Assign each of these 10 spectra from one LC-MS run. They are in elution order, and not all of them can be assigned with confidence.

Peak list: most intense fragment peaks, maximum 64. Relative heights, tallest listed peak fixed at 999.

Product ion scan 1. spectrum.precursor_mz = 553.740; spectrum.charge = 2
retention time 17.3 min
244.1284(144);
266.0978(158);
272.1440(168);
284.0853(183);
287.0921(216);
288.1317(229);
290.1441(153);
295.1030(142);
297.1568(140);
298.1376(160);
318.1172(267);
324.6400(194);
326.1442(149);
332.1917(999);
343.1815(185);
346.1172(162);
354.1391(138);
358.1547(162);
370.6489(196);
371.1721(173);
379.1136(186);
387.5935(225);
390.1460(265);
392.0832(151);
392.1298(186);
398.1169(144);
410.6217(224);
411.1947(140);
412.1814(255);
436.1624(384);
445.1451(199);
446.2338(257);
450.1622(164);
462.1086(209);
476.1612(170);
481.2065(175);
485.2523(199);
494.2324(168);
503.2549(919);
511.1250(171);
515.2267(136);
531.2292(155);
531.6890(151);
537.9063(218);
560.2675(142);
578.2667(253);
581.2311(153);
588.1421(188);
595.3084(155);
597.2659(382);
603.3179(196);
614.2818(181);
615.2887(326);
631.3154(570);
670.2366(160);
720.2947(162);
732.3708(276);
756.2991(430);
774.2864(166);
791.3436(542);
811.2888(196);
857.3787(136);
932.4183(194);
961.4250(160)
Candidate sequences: {"(-17.03)-QGFC(+57.02)QGNANK": "confident, 99%"}
Chemical formula: C45H67N15O16S
Identified fragments:
332.1917	y3+ +ANK
446.2338	y4+ +N
503.2549	y5+ +G
631.3154	y6+ +Q
791.3436	y7+ +C(+57.02)
476.1612	b4+
244.1284	y2-NH3+
614.2818	y6-NH3+
288.1317	a3+
346.1172	int(C(+57.02)QG)
436.1624	int(FC(+57.02)Q)

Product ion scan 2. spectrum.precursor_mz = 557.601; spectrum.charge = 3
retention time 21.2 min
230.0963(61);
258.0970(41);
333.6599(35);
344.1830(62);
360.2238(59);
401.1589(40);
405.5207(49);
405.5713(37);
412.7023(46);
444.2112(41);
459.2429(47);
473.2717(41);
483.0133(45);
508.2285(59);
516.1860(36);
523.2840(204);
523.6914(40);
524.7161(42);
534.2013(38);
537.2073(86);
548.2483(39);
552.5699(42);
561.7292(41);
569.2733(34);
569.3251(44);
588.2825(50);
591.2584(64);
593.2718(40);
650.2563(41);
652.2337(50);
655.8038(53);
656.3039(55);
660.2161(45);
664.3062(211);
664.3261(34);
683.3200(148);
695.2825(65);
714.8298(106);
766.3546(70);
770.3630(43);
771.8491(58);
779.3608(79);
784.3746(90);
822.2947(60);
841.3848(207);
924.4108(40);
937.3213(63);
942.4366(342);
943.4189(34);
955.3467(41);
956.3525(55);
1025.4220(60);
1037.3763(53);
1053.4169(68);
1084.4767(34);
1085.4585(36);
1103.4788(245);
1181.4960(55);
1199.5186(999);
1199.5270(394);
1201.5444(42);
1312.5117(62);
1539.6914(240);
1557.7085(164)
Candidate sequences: {"LETKPC(+57.02)TGTC(+57.02)YNVK": "confident, 99%"}
Chemical formula: C70H115N19O24S2
Identified fragments:
360.2238	y3+ +NVK
523.2840	y4+ +Y
683.3200	y5+ +C(+57.02)
784.3746	y6+ +T
841.3848	y7+ +G
942.4366	y8+ +T
1199.5186	y10+ +PC(+57.02)
664.3062	y11++ +K
714.8298	y12++ +T
1557.7085	y13+ +E
779.3608	y13++
344.1830	b3+ +LET
569.3251	b5+ +KP
444.2112	b8++ +C(+57.02)TG
766.3546	y6-H2O+
924.4108	y8-H2O+
1084.4767	y9-H2O+
1085.4585	y9-NH3+
1181.4960	y10-H2O+
591.2584	y10-H2O++
655.8038	y11-NH3++
1539.6914	y13-H2O+
770.3630	y13-H2O++
656.3039	y11-NH3++ M+1

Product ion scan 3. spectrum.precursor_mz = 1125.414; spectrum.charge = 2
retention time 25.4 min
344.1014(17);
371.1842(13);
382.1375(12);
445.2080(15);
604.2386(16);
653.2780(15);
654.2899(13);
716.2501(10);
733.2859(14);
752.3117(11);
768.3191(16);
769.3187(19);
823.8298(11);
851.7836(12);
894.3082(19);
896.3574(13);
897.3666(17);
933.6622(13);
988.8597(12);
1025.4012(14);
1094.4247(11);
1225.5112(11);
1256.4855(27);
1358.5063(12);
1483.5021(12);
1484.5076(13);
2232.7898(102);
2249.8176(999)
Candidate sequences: {"LC(+57.02)TNDEC(+57.02)TC(+57.02)AEENC(+57.02)SMQK": "probable, 90%"}
Chemical formula: C83H136N26O37S5
Identified fragments:
653.2780	y5+
896.3574	y7+ +EN
1025.4012	y8+ +E
1256.4855	y10+ +C(+57.02)A
988.8597	y16++
604.2386	b5+
733.2859	b6+ +E
1483.5021	b12+
716.2501	b6-NH3+
2249.8176	precursor+
1484.5076	b12+ M+1

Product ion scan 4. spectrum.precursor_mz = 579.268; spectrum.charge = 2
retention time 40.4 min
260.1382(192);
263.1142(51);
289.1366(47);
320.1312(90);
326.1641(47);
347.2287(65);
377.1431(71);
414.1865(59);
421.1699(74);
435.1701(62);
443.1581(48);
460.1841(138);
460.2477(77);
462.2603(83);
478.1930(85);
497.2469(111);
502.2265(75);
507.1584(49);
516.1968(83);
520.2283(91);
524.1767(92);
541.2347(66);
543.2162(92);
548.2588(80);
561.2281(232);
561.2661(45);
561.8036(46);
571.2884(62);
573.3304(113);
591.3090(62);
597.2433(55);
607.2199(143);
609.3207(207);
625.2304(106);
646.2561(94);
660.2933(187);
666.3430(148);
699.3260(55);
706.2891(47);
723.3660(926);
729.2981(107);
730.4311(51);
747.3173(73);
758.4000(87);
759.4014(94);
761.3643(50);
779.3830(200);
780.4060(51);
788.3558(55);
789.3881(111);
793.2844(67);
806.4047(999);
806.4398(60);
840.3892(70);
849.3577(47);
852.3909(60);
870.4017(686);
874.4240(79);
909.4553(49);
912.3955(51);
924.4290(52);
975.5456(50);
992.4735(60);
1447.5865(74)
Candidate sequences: {"TWM(+15.99)GGFDTVK": "confident, 99%"}
Chemical formula: C52H76N12O16S
Identified fragments:
347.2287	y3+ +TVK
462.2603	y4+ +D
609.3207	y5+ +F
666.3430	y6+ +G
723.3660	y7+ +G
870.4017	y8+ +M(+15.99)
435.1701	b3+ +TWM(+15.99)
591.3090	y5-H2O+
806.4047	y8-CH4SO+
852.3909	y8-H2O+
520.2283	y9-NH3++
260.1382	a2+
377.1431	int(GGFD)
421.1699	int(GFDT)

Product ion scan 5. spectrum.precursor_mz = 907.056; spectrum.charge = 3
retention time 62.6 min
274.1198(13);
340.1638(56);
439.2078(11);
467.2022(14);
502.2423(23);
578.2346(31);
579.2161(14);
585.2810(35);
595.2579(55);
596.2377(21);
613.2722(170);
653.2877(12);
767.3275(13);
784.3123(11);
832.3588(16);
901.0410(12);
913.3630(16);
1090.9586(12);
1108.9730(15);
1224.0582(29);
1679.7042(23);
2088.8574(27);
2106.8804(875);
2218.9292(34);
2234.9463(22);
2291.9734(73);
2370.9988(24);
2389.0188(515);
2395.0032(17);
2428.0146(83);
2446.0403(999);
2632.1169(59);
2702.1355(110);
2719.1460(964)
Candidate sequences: {"SWGPGQPDNTGGIEHC(+57.02)LEMNYNDK": "probable, 90%"}
Chemical formula: C114H167N33O41S2
Identified fragments:
653.2877	y5+
913.3630	y7+ +EM
1679.7042	y14+
2106.8804	y18+
2234.9463	y19+ +Q
2291.9734	y20+ +G
2389.0188	y21+ +P
2446.0403	y22+ +G
2632.1169	y23+ +W
274.1198	b2+ +SW
613.2722	b6+
1090.9586	b20++
2088.8574	y18-H2O+
1108.9730	y19-H2O++
2370.9988	y21-H2O+
2428.0146	y22-H2O+
467.2022	b5-H2O+
595.2579	b6-H2O+
585.2810	a6+
2719.1460	precursor+
340.1638	int(GPGQ)

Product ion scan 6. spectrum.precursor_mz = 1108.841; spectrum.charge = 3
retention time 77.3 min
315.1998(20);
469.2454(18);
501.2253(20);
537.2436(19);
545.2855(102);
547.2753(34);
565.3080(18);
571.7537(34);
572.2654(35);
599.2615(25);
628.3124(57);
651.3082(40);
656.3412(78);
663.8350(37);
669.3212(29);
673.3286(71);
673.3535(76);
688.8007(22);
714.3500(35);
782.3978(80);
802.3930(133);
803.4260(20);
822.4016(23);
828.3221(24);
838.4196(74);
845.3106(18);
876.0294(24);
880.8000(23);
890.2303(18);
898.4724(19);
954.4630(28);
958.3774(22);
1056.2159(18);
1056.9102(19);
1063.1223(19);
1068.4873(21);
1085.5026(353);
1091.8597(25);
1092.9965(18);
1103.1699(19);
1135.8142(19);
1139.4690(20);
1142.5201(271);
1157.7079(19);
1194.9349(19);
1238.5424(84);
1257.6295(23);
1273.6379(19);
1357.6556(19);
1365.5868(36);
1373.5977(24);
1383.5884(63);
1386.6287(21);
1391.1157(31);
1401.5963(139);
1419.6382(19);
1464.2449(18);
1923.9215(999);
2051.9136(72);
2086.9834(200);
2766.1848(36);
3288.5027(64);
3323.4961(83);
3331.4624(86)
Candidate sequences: {"STGLQSVEC(+57.02)EFYPPSNTTALGPGEQEPIC(+57.02)R": "probable, 90%"}
Chemical formula: C141H218N38O51S2
Identified fragments:
545.2855	y4+
1085.5026	y9+
1142.5201	y10+ +G
628.3124	y11++ +L
714.3500	y13++ +TA
1923.9215	y18+
2086.9834	y19+ +Y
1419.6382	y25++
673.3535	b7+
802.3930	b8+ +E
1238.5424	b11+ +C(+57.02)EF
1401.5963	b12+ +Y
1383.5884	b12-H2O+
2051.9136	b19-H2O+
1373.5977	a12+
1103.1699	precursor-NH3+++
572.2654	int(PSNTTA)

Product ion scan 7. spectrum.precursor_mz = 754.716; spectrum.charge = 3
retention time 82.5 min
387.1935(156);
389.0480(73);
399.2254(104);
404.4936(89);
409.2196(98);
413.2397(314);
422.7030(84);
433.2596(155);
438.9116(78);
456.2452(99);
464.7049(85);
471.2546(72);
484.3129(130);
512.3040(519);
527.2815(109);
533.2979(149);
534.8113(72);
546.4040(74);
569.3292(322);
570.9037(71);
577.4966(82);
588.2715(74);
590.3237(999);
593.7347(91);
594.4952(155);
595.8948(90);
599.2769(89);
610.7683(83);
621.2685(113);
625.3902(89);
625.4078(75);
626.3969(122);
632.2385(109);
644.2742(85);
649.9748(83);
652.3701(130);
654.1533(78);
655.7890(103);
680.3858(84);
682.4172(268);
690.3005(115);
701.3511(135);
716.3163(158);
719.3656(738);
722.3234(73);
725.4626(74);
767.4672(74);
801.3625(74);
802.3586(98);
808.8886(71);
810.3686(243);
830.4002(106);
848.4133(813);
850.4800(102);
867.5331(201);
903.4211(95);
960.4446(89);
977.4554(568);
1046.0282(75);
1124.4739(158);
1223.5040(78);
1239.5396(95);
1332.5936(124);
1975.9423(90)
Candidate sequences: {"ALLDVLQLSANM(+15.99)EEEGTGISR": "probable, 90%"}
Chemical formula: C94H160N26O36S
Identified fragments:
533.2979	y5+
590.3237	y6+ +G
719.3656	y7+ +E
848.4133	y8+ +E
977.4554	y9+ +E
1124.4739	y10+ +M(+15.99)
413.2397	b4+
512.3040	b5+ +V
625.3902	b6+ +L
701.3511	y7-H2O+
830.4002	y8-H2O+
960.4446	y9-NH3+
610.7683	y11-H2O++
1332.5936	y13-CH4SO+
690.3005	y13-NH3++
810.3686	y15-H2O++
484.3129	a5+
456.2452	int(DVLQ)

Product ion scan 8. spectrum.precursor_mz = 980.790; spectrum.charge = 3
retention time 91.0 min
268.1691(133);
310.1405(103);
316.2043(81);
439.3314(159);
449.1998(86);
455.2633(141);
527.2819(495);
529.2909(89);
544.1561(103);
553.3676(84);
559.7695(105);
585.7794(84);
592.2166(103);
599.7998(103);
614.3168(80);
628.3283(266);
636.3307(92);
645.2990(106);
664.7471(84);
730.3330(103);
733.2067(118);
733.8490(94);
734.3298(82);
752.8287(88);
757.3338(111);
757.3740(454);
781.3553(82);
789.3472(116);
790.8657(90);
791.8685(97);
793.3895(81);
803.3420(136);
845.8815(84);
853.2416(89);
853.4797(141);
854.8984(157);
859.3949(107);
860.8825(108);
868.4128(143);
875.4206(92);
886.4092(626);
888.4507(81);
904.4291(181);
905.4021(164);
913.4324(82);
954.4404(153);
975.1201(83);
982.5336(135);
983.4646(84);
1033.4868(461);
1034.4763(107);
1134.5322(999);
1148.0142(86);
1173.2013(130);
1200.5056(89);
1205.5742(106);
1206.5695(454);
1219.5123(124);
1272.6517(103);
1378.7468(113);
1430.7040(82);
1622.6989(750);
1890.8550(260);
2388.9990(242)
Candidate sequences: {"VIILNNWEM(+15.99)C(+57.02)ADM(+15.99)LATFEETPDPAK": "confident, 99%"}
Chemical formula: C128H198N30O43S3
Identified fragments:
527.2819	y5+
628.3283	y6+ +T
757.3740	y7+ +E
886.4092	y8+ +E
1033.4868	y9+ +F
1134.5322	y10+ +T
1205.5742	y11+ +A
790.8657	y14++ +DM(+15.99)L
439.3314	b4+
553.3676	b5+ +N
853.4797	b7+ +NW
982.5336	b8+ +E
1622.6989	b13+
868.4128	y8-H2O+
1890.8550	b16-NH3+
975.1201	precursor-NH3+++
310.1405	int(PDP)
449.1998	int(ATFE)
455.2633	int(ILNN)

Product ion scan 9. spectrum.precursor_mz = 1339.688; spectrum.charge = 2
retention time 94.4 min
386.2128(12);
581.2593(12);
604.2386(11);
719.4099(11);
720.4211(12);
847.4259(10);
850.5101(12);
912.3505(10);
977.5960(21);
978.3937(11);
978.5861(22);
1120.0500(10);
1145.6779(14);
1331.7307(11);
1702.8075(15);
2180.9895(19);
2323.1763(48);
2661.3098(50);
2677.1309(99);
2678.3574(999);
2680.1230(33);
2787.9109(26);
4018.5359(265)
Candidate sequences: {"QNIPIGLLQPAPAVFYDYYEPNR": "possible, 60%"}
Identified fragments:
386.2128	y3+ +PNR
2323.1763	y20+
977.5960	b9+
1145.6779	b11+ +PA
719.4099	b7-NH3+
2678.3574	precursor+

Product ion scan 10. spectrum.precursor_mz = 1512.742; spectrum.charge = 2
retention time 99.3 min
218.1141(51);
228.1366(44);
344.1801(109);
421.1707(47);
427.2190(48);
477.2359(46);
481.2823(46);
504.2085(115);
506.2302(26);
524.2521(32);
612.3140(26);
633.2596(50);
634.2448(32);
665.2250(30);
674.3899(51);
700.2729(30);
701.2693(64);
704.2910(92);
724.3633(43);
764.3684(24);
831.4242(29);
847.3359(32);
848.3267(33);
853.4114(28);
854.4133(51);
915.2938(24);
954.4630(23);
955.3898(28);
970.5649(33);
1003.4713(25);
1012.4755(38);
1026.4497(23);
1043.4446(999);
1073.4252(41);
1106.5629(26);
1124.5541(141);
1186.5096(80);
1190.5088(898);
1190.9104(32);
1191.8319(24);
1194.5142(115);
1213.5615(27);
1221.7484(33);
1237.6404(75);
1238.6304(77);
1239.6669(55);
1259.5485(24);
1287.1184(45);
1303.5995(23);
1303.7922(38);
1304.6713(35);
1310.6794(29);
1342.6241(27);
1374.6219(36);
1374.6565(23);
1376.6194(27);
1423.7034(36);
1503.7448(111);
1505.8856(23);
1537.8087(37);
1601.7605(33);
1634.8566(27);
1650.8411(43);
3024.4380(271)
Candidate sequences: {"FTQFSLETGILADNIAIFPQNAEC(+57.02)PEV": "confident, 99%"}
Chemical formula: C136H206N32O44S
Identified fragments:
344.1801	y3+ +PEV
504.2085	y4+ +C(+57.02)
633.2596	y5+ +E
704.2910	y6+ +A
1043.4446	y9+ +PQN
1190.5088	y10+ +F
1303.5995	y11+ +I
1374.6219	y12+ +A
1601.7605	y14+ +NI
524.2521	b4+
724.3633	b6+ +SL
853.4114	b7+ +E
954.4630	b8+ +T
1124.5541	b10+ +GI
1237.6404	b11+ +L
1423.7034	b13+ +AD
1650.8411	b15+ +NI
506.2302	b4-H2O+
1106.5629	b10-H2O+
1503.7448	precursor-H2O++
477.2359	int(FSLE)
700.2729	int(PQNAEC(+57.02))

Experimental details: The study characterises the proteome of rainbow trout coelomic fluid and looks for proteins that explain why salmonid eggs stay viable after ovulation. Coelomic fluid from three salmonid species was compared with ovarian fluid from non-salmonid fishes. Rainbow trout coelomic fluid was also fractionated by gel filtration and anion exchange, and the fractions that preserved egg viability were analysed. Whole fluids stacked on NuPAGE gel and in-gel trypsin digested; HPLC fractions digested in solution. nanoLC on Aurora C18 column with 120 min (fluids) or 40 min (fractions) gradient, timsTOF Pro PASEF DDA. The peptides come from proteins digested with trypsin. Instrument used: timsTOF Pro.